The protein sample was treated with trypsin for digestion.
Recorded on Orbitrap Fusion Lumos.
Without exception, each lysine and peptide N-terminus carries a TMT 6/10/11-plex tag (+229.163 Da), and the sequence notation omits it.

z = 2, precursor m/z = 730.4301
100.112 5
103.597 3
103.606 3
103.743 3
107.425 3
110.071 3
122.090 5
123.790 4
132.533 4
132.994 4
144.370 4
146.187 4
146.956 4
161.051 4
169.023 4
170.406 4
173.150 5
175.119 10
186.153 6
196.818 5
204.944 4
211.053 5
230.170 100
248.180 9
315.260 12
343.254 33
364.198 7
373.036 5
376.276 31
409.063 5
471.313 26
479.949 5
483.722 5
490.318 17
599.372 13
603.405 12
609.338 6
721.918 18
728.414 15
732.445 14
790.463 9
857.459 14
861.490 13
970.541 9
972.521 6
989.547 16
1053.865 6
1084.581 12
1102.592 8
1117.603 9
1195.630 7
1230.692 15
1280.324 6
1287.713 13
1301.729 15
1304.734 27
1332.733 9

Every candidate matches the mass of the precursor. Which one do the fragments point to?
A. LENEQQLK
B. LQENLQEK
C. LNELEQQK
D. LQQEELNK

D, peptide LQQEELNK. Matched ions (b and y): 4 for A, 6 for B, 4 for C and 14 for D.

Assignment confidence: high, 99%
Annotation: y1 = 376.276 | y2 = 490.318 | y3 = 603.405 | y4 = 732.445 | y5 = 861.490 | y6 = 989.547 | y7 = 1117.603 | b1 = 343.254 | b2 = 471.313 | b3 = 599.372 | b4 = 728.414 | b5 = 857.459 | b6 = 970.541 | b7 = 1084.581 | y6-NH3 = 972.521 | a1 = 315.260 | precursor-NH3++ = 721.918 | tag ion = 230.170